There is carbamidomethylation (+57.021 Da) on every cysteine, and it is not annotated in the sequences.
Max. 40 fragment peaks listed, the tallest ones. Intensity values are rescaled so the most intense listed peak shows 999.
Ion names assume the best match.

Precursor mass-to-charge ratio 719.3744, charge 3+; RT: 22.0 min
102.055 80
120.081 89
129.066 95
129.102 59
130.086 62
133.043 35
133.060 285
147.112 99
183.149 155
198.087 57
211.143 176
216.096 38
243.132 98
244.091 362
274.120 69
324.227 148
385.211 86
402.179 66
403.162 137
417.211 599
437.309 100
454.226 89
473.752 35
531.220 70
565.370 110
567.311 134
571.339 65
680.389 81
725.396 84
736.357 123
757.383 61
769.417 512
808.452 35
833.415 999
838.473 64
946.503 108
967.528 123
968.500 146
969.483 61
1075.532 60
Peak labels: E immonium 102.055; internal GA 129.066; y1-H2O 129.102; y1-NH3 130.086; C(cam) immonium 133.043; y1 147.112; internal PI-CO 183.149; internal PI 211.143; a2 216.096; internal LE 243.132; b2 244.091; internal CL 274.120; internal PII 324.227; y8-CH4SO^2 385.211; internal LQC 402.179; internal CLE 403.162; y8^2 417.211; internal PIIL 437.309; b4 454.226; y9^2 473.752; internal QCLE 531.220; internal PIILQ 565.370; b5 567.311; b6 680.389; internal PIILQC 725.396; y7 736.357; y8-CH4SO 769.417; b7 808.452; y8 833.415; y9 946.503; y10 1075.532
Hits:
  DQPIILQCLELPGAM(ox)NSLK: confident, 99%
PTMs: oxidation on M15; Calculated monoisotopic mass: 2155.1017 Da; Explained intensity: 84%; Bonds covered: 10 of 18; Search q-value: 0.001; Source protein: Probable malate dehydrogenase 2, mitochondrial (mdhB, Q54D04); Protein positions: 53-71; Stretches of unproven order: D1-Q2, P3-I4, C8-L9, G13-L18

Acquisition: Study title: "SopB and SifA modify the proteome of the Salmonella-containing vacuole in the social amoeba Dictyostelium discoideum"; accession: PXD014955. The study covers Dictyostelium discoideum and Salmonella enterica subsp. enterica serovar Typhimurium str. 14028S. The protein sample was treated with trypsin for digestion. The instrument was Q Exactive, and the fragmentation method was HCD.